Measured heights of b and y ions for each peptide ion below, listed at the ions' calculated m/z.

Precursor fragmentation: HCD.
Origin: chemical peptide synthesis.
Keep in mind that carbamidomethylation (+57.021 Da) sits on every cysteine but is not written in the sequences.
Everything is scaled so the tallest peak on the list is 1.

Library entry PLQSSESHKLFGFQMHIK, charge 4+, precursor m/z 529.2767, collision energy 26
147.113|0.667 <y1>
211.144|0.833 <b2>
260.197|0.500 <y2>
339.203|0.333 <b3>
486.917|0.333 <b13(3+)>
491.599|0.500 <y12(3+)>
528.296|0.833 <y4>
592.635|0.500 <y15(3+)>
618.970|0.333 <b16(3+)>
635.321|1.000 <y16(3+)>
656.355|0.833 <y5>
673.016|1.000 <y17(3+)>
693.379|0.333 <y11(2+)>
736.895|0.500 <y12(2+)>
860.445|0.333 <y7>
888.448|0.667 <y15(2+)>

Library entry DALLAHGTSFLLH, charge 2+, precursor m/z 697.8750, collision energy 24
156.077|1.000 <y1>
187.071|0.040 <b2>
269.161|0.220 <y2>
300.155|0.170 <b3>
413.239|0.050 <b4>
456.240|0.070 <y8(2+)>
484.277|0.120 <b5>
491.759|0.090 <y9(2+)>
548.301|0.140 <y10(2+)>
604.843|0.080 <y11(2+)>
621.336|0.170 <b6>
640.362|0.090 <y12(2+)>
774.414|0.170 <y7>
911.473|0.300 <y8>
982.510|0.230 <y9>
1126.589|0.220 <b11>
1239.673|0.380 <b12>

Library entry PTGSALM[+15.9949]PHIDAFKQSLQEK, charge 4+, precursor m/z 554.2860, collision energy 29
147.113|0.261 <y1>
199.108|0.304 <b2>
276.155|0.087 <y2>
404.214|0.043 <y3>
414.198|0.087 <b5>
430.745|0.087 <y7(2+)>
454.718|0.043 <b9(2+)>
514.275|0.130 <y13(3+)>
517.298|0.087 <y4>
527.282|0.304 <b6>
537.605|0.043 <b15(3+)>
539.798|0.174 <y9(2+)>
563.287|0.043 <y14(3+)>
568.774|0.130 <b11(2+)>
597.312|0.130 <y10(2+)>
600.982|0.087 <y15(3+)>
604.330|0.478 <y5>
624.661|0.087 <y16(3+)>
653.672|0.130 <y17(3+)>
653.854|0.087 <y11(2+)>
672.679|0.304 <y18(3+)>
677.827|0.043 <b13(2+)>
706.361|0.304 <y19(3+)>
722.383|0.174 <y12(2+)>
732.389|0.348 <y6>
741.874|0.087 <b14(2+)>
770.910|1.000 <y13(2+)>
844.427|0.261 <y14(2+)>
900.969|0.174 <y15(2+)>
936.488|0.130 <y16(2+)>
980.004|0.087 <y17(2+)>
1008.515|0.043 <y18(2+)>
1306.700|0.043 <y11>

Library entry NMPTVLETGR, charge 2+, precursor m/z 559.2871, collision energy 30
175.119|0.010 <y1>
246.091|0.090 <b2>
333.188|0.060 <y3>
343.143|0.020 <b3>
436.745|0.620 <y8(2+)>
462.231|0.100 <y4>
502.266|0.020 <y9(2+)>
575.315|0.250 <y5>
674.383|0.210 <y6>
775.431|0.180 <y7>
872.484|1.000 <y8>

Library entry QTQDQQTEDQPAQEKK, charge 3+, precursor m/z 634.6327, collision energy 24
147.113|0.040 <y1>
230.114|0.150 <b2>
275.208|0.080 <y2>
350.703|0.440 <y6(2+)>
404.250|0.060 <y3>
414.732|0.110 <y7(2+)>
472.246|0.160 <y8(2+)>
473.199|0.070 <b4>
532.309|0.050 <y4>
536.767|0.200 <y9(2+)>
587.291|0.530 <y10(2+)>
601.258|0.040 <b5>
651.320|0.470 <y11(2+)>
700.399|0.440 <y6>
715.350|0.420 <y12(2+)>
772.863|1.000 <y13(2+)>
836.892|0.590 <y14(2+)>
878.393|0.040 <b15(2+)>
887.416|0.280 <y15(2+)>
943.484|0.170 <y8>
1072.527|0.040 <y9>
1074.433|0.040 <b9>
1173.575|0.040 <y10>

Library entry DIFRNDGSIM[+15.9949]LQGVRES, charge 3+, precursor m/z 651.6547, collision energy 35
106.050|0.120 <y1>
229.118|0.190 <b2>
391.194|0.240 <y3>
394.717|0.010 <y7(2+)>
409.693|0.020 <b7(2+)>
453.209|0.050 <b8(2+)>
468.234|0.060 <y8(2+)>
490.262|0.130 <y4>
509.751|0.040 <b9(2+)>
532.288|0.050 <b4>
547.283|1.000 <y5>
583.269|0.050 <b10(2+)>
646.331|0.060 <b5>
675.342|0.710 <y6>
732.351|0.030 <b13(2+)>
761.358|0.120 <b6>
788.426|0.640 <y7>
818.379|0.100 <b7>
862.923|0.050 <y15(2+)>
905.411|0.500 <b8>
935.461|0.150 <y8>
1018.495|0.270 <b9>
1165.531|0.100 <b10>

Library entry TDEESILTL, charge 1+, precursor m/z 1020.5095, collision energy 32
217.082|0.505 <b2>
233.150|0.258 <y2>
346.124|1.000 <b3>
475.167|0.598 <b4>
562.199|0.619 <b5>
675.283|0.412 <b6>